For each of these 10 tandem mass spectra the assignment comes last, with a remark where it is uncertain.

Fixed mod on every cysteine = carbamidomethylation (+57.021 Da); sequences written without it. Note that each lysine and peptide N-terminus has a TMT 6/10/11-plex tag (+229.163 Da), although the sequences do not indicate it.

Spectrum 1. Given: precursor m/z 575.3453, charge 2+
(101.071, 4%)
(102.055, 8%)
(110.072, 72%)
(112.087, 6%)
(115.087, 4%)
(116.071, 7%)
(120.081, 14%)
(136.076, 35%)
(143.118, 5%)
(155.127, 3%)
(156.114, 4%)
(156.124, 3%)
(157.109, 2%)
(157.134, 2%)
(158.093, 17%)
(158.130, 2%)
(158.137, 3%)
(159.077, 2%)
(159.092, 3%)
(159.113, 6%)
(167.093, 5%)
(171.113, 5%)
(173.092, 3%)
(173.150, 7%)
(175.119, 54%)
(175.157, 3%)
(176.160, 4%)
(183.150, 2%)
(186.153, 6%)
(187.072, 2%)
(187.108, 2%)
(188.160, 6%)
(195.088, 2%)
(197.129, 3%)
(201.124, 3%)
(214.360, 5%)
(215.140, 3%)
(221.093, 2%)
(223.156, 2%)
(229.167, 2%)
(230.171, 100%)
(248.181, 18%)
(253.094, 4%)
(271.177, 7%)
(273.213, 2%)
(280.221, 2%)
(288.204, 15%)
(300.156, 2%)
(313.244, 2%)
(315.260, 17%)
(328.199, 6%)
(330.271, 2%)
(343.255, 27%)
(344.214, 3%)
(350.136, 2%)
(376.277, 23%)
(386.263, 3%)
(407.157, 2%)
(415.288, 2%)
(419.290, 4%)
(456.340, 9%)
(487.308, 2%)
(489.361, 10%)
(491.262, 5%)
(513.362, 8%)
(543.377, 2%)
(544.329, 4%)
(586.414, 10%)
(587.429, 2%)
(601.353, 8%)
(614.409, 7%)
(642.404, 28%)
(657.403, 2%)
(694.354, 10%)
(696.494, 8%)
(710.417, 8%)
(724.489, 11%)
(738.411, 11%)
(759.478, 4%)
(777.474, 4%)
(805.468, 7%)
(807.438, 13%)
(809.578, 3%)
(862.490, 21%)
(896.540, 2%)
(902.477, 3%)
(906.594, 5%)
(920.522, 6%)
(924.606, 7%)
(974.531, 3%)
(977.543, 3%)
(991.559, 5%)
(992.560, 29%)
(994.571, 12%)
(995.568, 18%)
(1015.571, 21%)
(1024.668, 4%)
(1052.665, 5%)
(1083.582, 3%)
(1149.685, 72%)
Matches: {"LIGEYGLR": 0.85}
Theoretical neutral mass: 1148.6756 Da | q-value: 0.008
Peak annotations:
mz,ion
102.055,imm. E
112.087,imm. R-NH3
136.076,imm. Y
157.109,y1-H2O+
158.093,y1-NH3+
175.119,y1+
230.171,intact tag
271.177,y2-NH3+
288.204,y2+
300.156,internal IGE
315.260,a1+
328.199,y3-NH3+
343.255,b1+
350.136,internal GEY
407.157,internal GEYG
456.340,b2+
491.262,y4-NH3+
513.362,b3+
614.409,a4+
642.404,b4+
694.354,y6+
777.474,a5+
805.468,b5+
807.438,y7+
862.490,b6+
1149.685,precursor+

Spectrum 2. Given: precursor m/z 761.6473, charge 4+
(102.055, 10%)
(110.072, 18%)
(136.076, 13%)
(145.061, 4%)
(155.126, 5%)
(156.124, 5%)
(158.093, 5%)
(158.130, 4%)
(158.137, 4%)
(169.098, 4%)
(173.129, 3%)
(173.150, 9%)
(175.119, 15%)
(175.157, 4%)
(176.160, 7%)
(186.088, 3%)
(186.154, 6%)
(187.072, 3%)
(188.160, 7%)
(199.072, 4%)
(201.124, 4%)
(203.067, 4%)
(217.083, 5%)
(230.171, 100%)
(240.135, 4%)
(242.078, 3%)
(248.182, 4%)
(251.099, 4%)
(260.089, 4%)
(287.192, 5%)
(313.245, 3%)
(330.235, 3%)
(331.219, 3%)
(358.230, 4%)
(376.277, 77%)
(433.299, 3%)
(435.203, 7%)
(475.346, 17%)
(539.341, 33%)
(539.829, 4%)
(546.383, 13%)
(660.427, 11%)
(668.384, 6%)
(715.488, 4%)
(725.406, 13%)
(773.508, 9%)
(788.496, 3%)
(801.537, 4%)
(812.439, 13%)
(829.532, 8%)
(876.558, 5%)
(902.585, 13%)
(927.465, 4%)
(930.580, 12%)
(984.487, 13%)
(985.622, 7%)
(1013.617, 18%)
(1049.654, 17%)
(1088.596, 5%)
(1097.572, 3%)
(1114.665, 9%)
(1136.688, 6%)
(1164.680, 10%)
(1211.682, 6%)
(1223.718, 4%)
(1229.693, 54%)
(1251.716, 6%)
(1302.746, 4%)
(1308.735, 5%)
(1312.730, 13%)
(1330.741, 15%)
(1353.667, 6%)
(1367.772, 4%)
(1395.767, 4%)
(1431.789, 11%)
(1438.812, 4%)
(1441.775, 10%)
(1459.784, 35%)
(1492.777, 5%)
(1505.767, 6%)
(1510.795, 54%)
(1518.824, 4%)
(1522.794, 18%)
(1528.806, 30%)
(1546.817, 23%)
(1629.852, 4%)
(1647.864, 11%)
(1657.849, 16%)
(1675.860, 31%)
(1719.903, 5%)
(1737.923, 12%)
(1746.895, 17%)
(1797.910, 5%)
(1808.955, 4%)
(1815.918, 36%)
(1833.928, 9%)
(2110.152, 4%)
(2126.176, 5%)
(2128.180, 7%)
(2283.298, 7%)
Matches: {"TSKTHTDTESEASILGDSGEYK": 0.99}
Theoretical neutral mass: 3042.5602 Da | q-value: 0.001
Peak annotations:
mz,ion
102.055,imm. E
110.072,imm. H
136.076,imm. Y
145.061,internal SG
173.129,internal SI-CO
187.072,internal GE
199.072,internal TD-H2O
201.124,internal SI
203.067,internal DS
217.083,internal TD
230.171,intact tag
242.078,internal GDS-H2O
260.089,internal GDS
331.219,b1+
376.277,y1+
539.341,y2+
668.384,y3+
725.406,y4+
812.439,y5+
876.558,b4+
927.465,y6+
984.487,y7+
985.622,a5+
1013.617,b5+
1097.572,y8+
1114.665,b6+
1211.682,b7-H2O+
1229.693,b7+
1302.746,a8+
1312.730,b8-H2O+
1330.741,b8+
1431.789,a9+
1441.775,b9-H2O+
1459.784,b9+
1518.824,a10+
1528.806,b10-H2O+
1546.817,b10+
1647.864,a11+
1657.849,b11-H2O+
1675.860,b11+
1746.895,b12+
1815.918,b13-H2O+
1833.928,b13+

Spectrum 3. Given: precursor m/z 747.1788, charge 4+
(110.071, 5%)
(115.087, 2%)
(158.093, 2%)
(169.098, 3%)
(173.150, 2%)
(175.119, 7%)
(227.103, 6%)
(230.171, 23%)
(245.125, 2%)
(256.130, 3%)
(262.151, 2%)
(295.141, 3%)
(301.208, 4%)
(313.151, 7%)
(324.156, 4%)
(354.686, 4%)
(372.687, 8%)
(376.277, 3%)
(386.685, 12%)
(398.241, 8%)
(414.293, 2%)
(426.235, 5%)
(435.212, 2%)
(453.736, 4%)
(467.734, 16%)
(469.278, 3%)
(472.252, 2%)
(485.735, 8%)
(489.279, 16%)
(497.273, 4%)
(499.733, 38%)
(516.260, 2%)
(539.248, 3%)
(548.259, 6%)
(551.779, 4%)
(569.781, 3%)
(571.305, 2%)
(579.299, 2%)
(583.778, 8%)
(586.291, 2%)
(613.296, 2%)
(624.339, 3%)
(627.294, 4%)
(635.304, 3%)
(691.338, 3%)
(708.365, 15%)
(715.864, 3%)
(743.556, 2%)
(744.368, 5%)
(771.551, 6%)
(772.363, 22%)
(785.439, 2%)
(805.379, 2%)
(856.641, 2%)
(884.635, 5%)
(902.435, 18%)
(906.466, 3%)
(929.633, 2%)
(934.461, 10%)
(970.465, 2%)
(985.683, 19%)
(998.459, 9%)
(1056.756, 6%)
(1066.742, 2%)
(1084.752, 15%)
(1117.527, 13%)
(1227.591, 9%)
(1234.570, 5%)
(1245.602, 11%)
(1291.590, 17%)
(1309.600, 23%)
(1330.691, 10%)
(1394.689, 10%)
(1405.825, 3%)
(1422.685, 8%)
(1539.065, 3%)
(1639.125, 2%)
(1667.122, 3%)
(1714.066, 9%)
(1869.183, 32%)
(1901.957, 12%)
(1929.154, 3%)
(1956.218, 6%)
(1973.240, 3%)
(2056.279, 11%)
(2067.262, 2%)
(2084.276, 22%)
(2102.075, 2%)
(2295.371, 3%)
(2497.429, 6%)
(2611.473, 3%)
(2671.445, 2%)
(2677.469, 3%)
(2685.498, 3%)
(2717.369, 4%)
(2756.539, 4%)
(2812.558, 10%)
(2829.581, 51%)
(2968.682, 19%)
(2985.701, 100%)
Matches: {"AIKITVPKQSDSQPNSDNLSR": 0.99}
Theoretical neutral mass: 2984.6863 Da | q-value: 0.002
Peak annotations:
mz,ion
158.093,y1-NH3+
175.119,y1+
230.171,intact tag
245.125,y2-NH3+
262.151,y2+
295.141,internal SQP-H2O
301.208,b1+
313.151,internal SQP
414.293,b2+
472.252,y4-NH3+
489.279,y4+
586.291,y5-H2O+
691.338,y6+
743.556,a3+
771.551,b3+
785.439,internal PKQSD
805.379,y7+
856.641,a4+
884.635,b4+
902.435,y8+
985.683,b5+
1056.756,a6+
1066.742,b6-H2O+
1084.752,b6+
1117.527,y10+
1539.065,b8+
1639.125,a9+
1667.122,b9+
1869.183,b11+
1901.957,y15+
1956.218,b12+
2056.279,a13+
2067.262,b13-NH3+
2084.276,b13+
2102.075,y17+
2295.371,b15+
2497.429,b17+
2611.473,b18+
2685.498,y20+
2985.701,precursor+

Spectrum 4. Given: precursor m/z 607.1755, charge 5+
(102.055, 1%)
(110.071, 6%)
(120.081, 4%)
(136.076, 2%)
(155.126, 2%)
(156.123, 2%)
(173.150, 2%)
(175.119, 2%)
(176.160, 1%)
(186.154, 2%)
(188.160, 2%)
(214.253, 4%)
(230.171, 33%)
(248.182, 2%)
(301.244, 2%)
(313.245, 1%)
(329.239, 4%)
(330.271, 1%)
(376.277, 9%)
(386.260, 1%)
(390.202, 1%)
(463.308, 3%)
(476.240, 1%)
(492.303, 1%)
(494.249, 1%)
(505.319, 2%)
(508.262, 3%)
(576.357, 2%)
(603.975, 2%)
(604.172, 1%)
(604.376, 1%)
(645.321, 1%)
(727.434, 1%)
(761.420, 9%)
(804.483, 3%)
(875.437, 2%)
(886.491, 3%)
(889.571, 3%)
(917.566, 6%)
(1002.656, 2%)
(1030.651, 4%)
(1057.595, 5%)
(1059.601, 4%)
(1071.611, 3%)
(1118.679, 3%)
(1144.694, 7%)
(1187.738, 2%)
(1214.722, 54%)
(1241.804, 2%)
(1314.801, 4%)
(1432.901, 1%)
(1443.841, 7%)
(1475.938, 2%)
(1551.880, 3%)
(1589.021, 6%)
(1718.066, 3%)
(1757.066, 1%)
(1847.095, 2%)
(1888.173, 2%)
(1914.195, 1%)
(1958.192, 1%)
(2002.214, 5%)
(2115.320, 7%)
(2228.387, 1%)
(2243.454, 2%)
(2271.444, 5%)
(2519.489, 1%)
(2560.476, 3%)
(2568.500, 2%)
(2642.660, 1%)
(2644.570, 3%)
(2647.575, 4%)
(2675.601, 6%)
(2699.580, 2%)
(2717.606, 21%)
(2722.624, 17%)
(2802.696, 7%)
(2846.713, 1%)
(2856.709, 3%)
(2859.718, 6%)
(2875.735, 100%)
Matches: {"CGKLINAVELKKPQCK": 0.99}
Theoretical neutral mass: 3030.8424 Da | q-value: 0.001
Peak annotations:
mz,ion
102.055,imm. E
230.171,intact tag
376.277,y1+
390.202,b1+
761.420,y4+
804.483,b3+
889.571,a4+
917.566,b4+
1002.656,a5+
1030.651,b5+
1118.679,y5+
1144.694,b6+
1314.801,b8+
1443.841,b9+
1475.938,y6+
1589.021,y7+
1718.066,y8+
1888.173,y10+
1914.195,b11+
2002.214,y11+
2228.387,y13+
2243.454,a12+
2271.444,b12+
2642.660,y15+

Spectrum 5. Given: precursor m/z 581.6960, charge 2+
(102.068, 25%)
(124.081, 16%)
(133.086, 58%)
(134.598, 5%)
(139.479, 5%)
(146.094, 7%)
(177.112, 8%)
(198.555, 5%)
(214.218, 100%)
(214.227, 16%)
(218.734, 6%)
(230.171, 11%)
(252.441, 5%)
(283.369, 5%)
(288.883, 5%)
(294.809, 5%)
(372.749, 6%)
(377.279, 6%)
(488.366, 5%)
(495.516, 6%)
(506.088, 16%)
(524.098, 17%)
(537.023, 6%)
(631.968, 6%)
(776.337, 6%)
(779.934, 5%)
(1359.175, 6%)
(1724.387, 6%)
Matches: unknown

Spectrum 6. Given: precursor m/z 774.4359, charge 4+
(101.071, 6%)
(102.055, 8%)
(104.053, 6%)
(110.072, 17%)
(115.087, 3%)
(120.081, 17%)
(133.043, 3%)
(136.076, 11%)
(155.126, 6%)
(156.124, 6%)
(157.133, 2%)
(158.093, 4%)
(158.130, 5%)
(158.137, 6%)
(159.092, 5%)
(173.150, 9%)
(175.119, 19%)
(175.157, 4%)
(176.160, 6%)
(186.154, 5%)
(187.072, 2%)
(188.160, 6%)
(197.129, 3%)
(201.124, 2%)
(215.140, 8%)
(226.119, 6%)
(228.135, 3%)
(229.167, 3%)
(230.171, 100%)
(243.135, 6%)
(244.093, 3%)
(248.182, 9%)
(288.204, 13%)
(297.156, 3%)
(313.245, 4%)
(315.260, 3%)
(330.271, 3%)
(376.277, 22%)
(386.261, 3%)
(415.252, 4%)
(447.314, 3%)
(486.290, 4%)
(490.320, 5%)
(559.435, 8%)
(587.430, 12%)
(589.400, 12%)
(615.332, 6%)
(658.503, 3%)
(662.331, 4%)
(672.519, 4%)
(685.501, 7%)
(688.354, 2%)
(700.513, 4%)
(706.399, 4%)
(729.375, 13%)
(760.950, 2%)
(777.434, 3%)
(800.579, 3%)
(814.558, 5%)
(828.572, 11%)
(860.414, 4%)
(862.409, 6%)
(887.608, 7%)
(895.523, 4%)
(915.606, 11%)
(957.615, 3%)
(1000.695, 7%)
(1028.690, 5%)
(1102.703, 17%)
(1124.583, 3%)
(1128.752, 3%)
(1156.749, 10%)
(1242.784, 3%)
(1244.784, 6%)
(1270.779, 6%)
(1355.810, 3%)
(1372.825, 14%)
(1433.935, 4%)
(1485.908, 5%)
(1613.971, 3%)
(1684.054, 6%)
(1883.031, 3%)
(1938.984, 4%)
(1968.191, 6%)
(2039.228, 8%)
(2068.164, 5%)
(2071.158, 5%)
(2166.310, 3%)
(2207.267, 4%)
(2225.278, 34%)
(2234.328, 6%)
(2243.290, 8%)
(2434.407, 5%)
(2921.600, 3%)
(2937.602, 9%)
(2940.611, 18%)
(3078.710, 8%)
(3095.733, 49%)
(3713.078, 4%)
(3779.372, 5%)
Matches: {"KLQSLQSELQFKDAEMNELR": 0.99}
Theoretical neutral mass: 3093.7101 Da | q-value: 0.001
Peak annotations:
mz,ion
101.071,imm. Q
102.055,imm. E
104.053,imm. M
120.081,imm. F
158.093,y1-NH3+
175.119,y1+
230.171,intact tag
288.204,y2+
559.435,a1+
587.430,b1+
662.331,y5+
672.519,a2+
700.513,b2+
800.579,a3+
828.572,b3+
862.409,y7+
887.608,a4+
915.606,b4+
1000.695,a5+
1028.690,b5+
1128.752,a6+
1156.749,b6+
1372.825,b8+
1485.908,b9+
1613.971,b10+
1938.984,y14+

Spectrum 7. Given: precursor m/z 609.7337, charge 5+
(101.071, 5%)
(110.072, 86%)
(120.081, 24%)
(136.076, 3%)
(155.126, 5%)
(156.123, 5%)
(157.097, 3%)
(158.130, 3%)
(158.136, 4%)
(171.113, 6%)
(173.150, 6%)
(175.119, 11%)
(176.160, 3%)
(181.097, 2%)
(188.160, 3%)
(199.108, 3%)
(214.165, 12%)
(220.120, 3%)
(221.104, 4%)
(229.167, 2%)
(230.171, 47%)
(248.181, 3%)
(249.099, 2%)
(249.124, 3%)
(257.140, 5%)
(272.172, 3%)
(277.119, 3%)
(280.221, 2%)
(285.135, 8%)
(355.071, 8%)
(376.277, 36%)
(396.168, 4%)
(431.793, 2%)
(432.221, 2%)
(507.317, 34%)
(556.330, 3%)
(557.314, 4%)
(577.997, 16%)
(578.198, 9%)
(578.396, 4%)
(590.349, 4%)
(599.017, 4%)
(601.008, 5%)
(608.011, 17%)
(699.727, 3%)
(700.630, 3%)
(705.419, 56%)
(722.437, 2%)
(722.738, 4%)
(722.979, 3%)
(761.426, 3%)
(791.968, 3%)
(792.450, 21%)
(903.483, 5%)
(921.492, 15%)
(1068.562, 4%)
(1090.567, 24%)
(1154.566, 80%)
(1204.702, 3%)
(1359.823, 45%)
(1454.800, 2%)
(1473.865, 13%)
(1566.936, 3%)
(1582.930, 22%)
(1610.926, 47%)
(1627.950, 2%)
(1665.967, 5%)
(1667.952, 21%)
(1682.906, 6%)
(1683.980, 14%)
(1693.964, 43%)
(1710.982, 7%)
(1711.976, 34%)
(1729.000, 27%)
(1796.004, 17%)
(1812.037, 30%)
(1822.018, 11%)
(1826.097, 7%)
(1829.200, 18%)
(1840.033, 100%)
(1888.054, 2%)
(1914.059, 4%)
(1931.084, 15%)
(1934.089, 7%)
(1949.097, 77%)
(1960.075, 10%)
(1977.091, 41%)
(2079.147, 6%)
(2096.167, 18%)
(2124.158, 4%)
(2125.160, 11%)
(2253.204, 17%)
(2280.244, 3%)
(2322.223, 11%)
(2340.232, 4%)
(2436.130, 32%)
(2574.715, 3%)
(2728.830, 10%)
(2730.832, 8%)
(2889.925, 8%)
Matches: {"KGNEKDGGHTQHFESPTMK": 0.99}
Theoretical neutral mass: 3043.6321 Da | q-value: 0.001
Peak annotations:
mz,ion
101.071,imm. Q
110.072,imm. H
120.081,imm. F
171.113,internal PT-CO
181.097,internal PT-H2O
199.108,internal PT
230.171,intact tag
249.124,internal FE-CO
257.140,internal HF-CO
277.119,internal FE
285.135,internal HF
376.277,y1+
507.317,y2+
590.349,y3-H2O+
705.419,y4+
792.450,y5+
903.483,y6-H2O+
921.492,y6+
1068.562,y7+
1359.823,b6+
1473.865,b8+
1582.930,a9+
1610.926,b9+
1683.980,a10+
1693.964,b10-H2O+
1711.976,b10+
1812.037,a11+
1822.018,b11-H2O+
1840.033,b11+
1949.097,a12+
1960.075,b12-NH3+
1977.091,b12+
2096.167,a13+
2124.158,b13+
2253.204,b14+
2322.223,b15-H2O+
2340.232,b15+

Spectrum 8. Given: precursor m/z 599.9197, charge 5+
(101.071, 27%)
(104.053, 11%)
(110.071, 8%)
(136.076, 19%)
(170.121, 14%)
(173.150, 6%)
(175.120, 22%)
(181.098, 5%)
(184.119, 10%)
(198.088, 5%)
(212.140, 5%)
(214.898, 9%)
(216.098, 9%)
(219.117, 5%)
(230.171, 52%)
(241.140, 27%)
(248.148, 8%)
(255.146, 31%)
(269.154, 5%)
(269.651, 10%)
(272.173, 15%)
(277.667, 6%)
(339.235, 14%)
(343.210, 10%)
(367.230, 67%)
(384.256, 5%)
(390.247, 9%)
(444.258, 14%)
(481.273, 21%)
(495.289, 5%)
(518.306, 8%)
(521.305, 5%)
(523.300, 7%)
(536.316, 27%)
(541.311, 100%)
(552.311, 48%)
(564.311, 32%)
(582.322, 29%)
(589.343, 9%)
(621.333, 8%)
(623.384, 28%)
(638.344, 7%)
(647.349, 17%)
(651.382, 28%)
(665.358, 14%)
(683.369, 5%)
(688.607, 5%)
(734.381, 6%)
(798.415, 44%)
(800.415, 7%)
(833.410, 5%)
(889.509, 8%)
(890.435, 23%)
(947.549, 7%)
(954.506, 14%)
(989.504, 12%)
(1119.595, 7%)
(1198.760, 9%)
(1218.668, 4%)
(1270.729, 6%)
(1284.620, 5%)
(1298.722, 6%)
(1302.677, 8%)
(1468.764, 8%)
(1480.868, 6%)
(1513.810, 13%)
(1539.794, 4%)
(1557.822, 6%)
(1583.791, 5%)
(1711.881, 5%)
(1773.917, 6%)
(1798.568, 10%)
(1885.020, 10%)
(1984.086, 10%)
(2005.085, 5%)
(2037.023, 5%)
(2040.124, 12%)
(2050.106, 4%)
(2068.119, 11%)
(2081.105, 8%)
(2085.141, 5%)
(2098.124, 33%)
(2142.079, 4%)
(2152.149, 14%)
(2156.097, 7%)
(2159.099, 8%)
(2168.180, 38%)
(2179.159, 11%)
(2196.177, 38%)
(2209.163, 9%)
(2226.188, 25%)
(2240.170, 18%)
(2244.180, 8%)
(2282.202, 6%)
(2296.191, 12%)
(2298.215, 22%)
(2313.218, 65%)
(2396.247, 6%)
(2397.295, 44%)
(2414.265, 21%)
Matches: {"HNTTSQNVSKRPMQQMQPTAPR": 0.99}
Theoretical neutral mass: 2994.5646 Da | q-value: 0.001
Peak annotations:
mz,ion
101.071,imm. Q
104.053,imm. M
110.071,imm. H
175.120,y1+
184.119,b1++
198.088,internal NT-H2O
216.098,internal NT
230.171,intact tag
241.140,b2++
255.146,y2-NH3+
272.173,y2+
339.235,a1+
343.210,y3+
367.230,b1+
444.258,y4+
481.273,b2+
523.300,y5-H2O+
541.311,y5+
564.311,b3-H2O+
582.322,b3+
665.358,b4-H2O+
683.369,b4+
800.415,y7+
1284.620,y11+
1885.020,y14+
1984.086,y15+
2040.124,a14+
2050.106,b14-H2O+
2068.119,b14+
2081.105,y16-NH3+
2098.124,y16+
2168.180,a15+
2179.159,b15-NH3+
2196.177,b15+
2209.163,y17-NH3+
2226.188,y17+
2296.191,y18-NH3+
2313.218,y18+
2396.247,y19-H2O+
2414.265,y19+

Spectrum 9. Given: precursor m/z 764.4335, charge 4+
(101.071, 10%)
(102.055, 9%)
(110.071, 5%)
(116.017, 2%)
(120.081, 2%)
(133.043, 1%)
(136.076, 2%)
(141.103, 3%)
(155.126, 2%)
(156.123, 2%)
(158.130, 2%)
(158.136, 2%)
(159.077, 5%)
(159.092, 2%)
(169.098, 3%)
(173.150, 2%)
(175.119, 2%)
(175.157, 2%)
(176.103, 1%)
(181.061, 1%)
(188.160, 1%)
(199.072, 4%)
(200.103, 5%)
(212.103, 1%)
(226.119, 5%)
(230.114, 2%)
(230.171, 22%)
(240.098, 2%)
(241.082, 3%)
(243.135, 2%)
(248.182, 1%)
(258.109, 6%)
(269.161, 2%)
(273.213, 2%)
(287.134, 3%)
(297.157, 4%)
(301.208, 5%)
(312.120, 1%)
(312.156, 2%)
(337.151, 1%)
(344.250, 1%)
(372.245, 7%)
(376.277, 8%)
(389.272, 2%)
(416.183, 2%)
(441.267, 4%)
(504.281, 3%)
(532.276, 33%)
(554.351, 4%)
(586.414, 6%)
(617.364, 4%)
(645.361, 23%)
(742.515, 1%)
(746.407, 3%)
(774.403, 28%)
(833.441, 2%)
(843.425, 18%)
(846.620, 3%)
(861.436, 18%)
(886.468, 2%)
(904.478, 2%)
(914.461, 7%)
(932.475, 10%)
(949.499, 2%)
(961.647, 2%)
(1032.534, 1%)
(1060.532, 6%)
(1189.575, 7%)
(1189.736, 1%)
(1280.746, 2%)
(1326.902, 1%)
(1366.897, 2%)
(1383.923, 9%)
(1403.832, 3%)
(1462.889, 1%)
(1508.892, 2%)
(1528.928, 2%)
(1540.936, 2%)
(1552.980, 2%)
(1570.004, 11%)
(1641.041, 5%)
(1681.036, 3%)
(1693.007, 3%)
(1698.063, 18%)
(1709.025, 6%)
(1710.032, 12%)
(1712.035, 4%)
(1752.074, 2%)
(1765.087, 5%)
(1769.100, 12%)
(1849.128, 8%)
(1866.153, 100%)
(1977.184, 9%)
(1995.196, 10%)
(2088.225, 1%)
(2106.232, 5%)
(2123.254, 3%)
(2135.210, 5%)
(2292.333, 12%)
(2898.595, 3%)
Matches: {"AACLESAQEPAGAWGNKIRPIK": 0.99}
Theoretical neutral mass: 3053.7053 Da | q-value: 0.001
Peak annotations:
mz,ion
101.071,imm. Q
102.055,imm. E
133.043,imm. C(cam)
141.103,internal PA-CO
159.077,internal SA
159.092,imm. W
169.098,internal PA
200.103,internal AQ
226.119,internal PAG
230.114,internal QE-CO
230.171,intact tag
240.098,internal QE-H2O
243.135,internal LE
258.109,internal QE
273.213,a1+
287.134,internal SAQ
297.157,internal PAGA
301.208,b1+
344.250,a2+
372.245,b2+
376.277,y1+
504.281,a3+
532.276,b3+
586.414,y3+
617.364,a4+
645.361,b4+
742.515,y4+
746.407,a5+
774.403,b5+
833.441,a6+
843.425,b6-H2O+
861.436,b6+
904.478,a7+
914.461,b7-H2O+
932.475,b7+
1032.534,a8+
1060.532,b8+
1189.575,b9+
1326.902,y7+
1366.897,y8-NH3+
1383.923,y8+
1552.980,y9-NH3+
1570.004,y9+
1641.041,y10+
1681.036,y11-NH3+
1698.063,y11+
1752.074,y12-NH3+
1769.100,y12+
1849.128,y13-NH3+
1866.153,y13+
1977.184,y14-H2O+
1995.196,y14+
2106.232,y15-NH3+
2123.254,y15+

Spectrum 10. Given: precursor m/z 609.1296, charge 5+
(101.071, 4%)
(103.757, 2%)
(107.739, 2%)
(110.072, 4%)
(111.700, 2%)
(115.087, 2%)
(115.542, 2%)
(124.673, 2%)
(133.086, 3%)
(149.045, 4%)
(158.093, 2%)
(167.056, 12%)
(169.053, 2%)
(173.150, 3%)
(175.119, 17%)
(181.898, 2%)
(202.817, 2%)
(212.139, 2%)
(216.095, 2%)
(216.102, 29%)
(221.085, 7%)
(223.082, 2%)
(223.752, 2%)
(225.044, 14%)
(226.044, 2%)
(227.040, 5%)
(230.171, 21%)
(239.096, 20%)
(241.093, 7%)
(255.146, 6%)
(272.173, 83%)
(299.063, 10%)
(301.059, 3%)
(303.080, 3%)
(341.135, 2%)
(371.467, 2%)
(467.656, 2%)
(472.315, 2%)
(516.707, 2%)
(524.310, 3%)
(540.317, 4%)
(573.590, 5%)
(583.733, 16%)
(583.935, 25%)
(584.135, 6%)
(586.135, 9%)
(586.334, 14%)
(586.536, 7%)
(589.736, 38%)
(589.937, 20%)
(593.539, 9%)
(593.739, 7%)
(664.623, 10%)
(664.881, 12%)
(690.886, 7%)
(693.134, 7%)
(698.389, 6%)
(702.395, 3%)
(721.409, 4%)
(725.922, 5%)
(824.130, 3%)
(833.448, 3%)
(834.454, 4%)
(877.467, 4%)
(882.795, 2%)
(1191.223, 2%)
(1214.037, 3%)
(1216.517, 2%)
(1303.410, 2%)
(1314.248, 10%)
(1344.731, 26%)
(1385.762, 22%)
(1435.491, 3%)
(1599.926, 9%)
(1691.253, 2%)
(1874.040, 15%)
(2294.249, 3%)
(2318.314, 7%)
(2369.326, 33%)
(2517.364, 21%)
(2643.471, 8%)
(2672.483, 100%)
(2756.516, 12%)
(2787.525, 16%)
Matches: no reliable match

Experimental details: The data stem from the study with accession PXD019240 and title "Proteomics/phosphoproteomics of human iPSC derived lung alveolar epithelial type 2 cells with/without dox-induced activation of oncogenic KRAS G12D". The sample was taken from Homo sapiens. Proteins were cut into peptides with trypsin. Spectrometer: Q Exactive HF-X. Charge deconvolution was applied to those fragments whose charge was readable.